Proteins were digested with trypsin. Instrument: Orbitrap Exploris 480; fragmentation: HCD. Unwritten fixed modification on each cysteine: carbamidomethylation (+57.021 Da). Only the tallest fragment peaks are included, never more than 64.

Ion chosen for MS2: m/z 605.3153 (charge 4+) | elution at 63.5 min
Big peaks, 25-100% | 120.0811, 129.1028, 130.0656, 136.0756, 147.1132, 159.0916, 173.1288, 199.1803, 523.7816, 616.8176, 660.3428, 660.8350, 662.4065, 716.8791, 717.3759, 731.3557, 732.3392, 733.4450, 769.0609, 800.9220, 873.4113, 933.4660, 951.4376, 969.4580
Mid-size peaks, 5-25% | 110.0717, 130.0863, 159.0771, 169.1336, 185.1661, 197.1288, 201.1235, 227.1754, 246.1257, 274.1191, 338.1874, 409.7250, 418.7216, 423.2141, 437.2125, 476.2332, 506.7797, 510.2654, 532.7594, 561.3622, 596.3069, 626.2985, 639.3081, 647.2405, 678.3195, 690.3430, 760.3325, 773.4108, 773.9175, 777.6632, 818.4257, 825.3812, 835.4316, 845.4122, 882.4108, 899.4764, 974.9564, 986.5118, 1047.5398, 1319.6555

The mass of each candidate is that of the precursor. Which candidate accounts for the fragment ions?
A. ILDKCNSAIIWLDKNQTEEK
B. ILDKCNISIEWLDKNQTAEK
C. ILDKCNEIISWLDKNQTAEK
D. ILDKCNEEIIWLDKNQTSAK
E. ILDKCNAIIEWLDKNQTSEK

Option: C; peptide: ILDKCNEIISWLDKNQTAEK. Tally of matched b and y ions: 5 for A, 11 for B, 18 for C, 8 for D and 5 for E.

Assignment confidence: 99%
Fragment matches: y1-H2O at 129.1028; y2-NH3++ at 130.0656; y1-NH3 at 130.0863; y1 at 147.1132; imm. W at 159.0916; int(IS-CO) at 173.1288; a2 at 199.1803; int(IS) at 201.1235; b2 at 227.1754; int(SW-CO) at 246.1257; int(SW) at 274.1191; y7++ at 409.7250; b7++ at 437.2125; y9++ at 523.7816; y10++ at 616.8176; y11++ at 660.3428; y6 at 690.3430; y12++ at 716.8791; y12++ isotope at 717.3759; y18+++ at 731.3557; y19+++ at 769.0609; y13++ at 773.4108; y13++ isotope at 773.9175; y7 at 818.4257; b7 at 873.4113; y8 at 933.4660; b8-NH3 at 969.4580; y16++ at 974.9564; b8 at 986.5118; y11 at 1319.6555